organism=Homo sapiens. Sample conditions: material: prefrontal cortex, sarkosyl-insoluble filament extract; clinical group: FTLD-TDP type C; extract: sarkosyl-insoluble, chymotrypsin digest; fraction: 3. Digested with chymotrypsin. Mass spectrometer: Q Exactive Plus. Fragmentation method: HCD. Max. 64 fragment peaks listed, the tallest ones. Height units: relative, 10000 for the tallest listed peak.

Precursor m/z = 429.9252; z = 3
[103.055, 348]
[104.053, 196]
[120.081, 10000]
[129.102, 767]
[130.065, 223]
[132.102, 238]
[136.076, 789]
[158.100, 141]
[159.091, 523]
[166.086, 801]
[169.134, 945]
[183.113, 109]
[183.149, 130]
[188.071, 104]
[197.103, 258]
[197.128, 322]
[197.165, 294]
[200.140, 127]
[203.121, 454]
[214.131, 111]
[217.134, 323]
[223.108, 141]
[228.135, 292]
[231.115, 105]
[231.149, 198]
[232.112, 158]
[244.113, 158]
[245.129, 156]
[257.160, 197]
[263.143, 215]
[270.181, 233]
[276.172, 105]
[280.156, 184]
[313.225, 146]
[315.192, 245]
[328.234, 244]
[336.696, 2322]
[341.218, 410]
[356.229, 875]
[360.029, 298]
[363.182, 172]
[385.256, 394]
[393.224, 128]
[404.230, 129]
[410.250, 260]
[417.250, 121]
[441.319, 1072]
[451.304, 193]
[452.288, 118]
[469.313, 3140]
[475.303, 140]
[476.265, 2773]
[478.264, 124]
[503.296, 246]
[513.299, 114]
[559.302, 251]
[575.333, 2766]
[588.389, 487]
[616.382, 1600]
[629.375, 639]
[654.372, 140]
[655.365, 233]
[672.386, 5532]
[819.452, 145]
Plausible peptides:
  KAGVIFPVGRML 0.99
Calculated mass: 1286.7533 Da
Mass error: +0.4 ppm
Intensity explained: 80%
Backbone bonds with an ion: 9 of 11
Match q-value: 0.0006
From protein: Core histone macro-H2A.1 (MACROH2A1, O75367)
Protein's organism: Homo sapiens
Identified fragments: 132.102 -> y1 +L; 263.143 -> y2 +M; 476.265 -> y4 +GR; 575.333 -> y5 +V; 672.386 -> y6 +P; 336.696 -> y6 2+; 819.452 -> y7 +F; 200.140 -> b2 +KA; 257.160 -> b3 +G; 356.229 -> b4 +V; 469.313 -> b5 +I; 616.382 -> b6 +F; 655.365 -> y6-NH3; 183.113 -> b2-NH3; 120.081 -> b3-H2O 2+; 451.304 -> b5-H2O; 452.288 -> b5-NH3; 328.234 -> a4; 441.319 -> a5; 588.389 -> a6; 169.134 -> int. PV-CO; 197.128 -> int. PV; 214.131 -> int. GR; 217.134 -> int. FP-CO; 228.135 -> int. AGV; 245.129 -> int. FP; 270.181 -> int. GVI; 341.218 -> int. AGVI; 410.250 -> int. PVGR; 417.250 -> int. GVIF; 104.053 -> immonium M